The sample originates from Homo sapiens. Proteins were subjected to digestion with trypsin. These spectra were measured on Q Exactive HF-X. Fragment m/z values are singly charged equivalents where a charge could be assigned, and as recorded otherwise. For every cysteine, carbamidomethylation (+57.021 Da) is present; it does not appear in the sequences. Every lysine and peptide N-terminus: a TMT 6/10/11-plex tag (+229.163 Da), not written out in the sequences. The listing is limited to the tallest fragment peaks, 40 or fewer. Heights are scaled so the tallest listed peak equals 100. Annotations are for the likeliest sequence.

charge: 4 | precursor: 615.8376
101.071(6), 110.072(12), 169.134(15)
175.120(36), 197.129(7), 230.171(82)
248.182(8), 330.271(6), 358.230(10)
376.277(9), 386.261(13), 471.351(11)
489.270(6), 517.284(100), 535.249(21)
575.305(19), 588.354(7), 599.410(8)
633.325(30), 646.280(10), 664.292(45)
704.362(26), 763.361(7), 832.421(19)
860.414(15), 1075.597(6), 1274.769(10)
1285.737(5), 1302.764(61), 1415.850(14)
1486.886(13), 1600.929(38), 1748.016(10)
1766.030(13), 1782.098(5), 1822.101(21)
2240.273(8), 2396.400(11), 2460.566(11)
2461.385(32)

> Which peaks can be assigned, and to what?
175.120 = y(1); 535.249 = y(5); 664.292 = y(6); 763.361 = y(7); 860.414 = y(8); 358.230 = b(1); 489.270 = b(2); 633.325 = b(4); 704.362 = b(5); 832.421 = b(6); 1302.764 = b(8); 1415.850 = b(9); 1486.886 = b(10); 1600.929 = b(11); 646.280 = y(6)-H2O; 1285.737 = b(8)-NH3; 1274.769 = a(8); 169.134 = int. PV-CO; 197.129 = int. PV; 471.351 = int. IK; 599.410 = int. QIK; 101.071 = imm. Q; 230.171 = intact tag

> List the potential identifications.
QMSGAQIKIANPVEGSTDR
Estimated confidence: 99%

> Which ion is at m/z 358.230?
The signal at m/z 358.230 is annotated b(1): the first residue (Q), charge 1+.

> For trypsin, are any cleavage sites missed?
The enzyme failed to cut after K8, giving a count of 1.